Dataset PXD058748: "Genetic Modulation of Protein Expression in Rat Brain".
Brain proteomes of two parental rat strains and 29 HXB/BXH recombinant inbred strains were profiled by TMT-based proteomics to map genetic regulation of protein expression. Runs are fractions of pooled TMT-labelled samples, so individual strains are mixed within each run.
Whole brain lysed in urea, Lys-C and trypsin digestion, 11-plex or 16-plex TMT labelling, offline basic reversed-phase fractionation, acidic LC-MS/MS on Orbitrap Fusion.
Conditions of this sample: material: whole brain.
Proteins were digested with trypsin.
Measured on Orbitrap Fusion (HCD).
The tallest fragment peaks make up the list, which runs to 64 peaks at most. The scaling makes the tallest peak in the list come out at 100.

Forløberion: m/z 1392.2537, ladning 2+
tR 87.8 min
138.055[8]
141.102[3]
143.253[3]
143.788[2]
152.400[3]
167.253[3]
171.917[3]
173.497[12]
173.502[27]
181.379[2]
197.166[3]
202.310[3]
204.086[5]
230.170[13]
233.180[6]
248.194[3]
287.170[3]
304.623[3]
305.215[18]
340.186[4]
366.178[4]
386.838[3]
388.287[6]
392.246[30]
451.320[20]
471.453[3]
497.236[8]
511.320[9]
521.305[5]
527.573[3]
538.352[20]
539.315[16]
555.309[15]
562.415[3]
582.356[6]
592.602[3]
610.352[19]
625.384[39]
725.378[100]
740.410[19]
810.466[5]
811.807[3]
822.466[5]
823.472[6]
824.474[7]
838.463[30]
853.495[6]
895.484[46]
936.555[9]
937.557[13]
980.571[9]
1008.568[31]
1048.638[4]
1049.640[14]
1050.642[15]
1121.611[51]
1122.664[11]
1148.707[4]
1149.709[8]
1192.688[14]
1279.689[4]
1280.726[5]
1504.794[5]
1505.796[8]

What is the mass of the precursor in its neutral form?
2782.493 Da [(m/z − 1.00728) × 2].

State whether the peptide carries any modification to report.
Yes, it bears a TMTpro tag on the N-terminus and a TMTpro tag on K22.

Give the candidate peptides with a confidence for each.
[TMTpro]-SFADIGILASPQSAPGNLDSSK[TMTpro]
Posterior probability: 0.99

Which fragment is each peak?
451.320 = y1 +K[TMTpro], 538.352 = y2 +S, 625.384 = y3 +S, 740.410 = y4 +D, 853.495 = y5 +L, 1121.611 = y8 +PGN, 1279.689 = y10 +SA, 1504.794 = y12 +PQ, 392.246 = b1 +[TMTpro]-S, 539.315 = b2 +F, 610.352 = b3 +A, 725.378 = b4 +D, 838.463 = b5 +I, 895.484 = b6 +G, 1008.568 = b7 +I, 1192.688 = b9 +LA, 521.305 = b2-H2O, 511.320 = a2, 582.356 = a3, 810.466 = a5, 980.571 = a7, 497.236 = internal PGNLD, 305.215 = cleaved tag, 1505.796 = y12 13C

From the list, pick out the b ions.
b1, b2, b3, b4, b5, b6, b7 and b9.

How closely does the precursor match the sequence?
Computed m/z 1392.2572, giving -2.5 ppm error.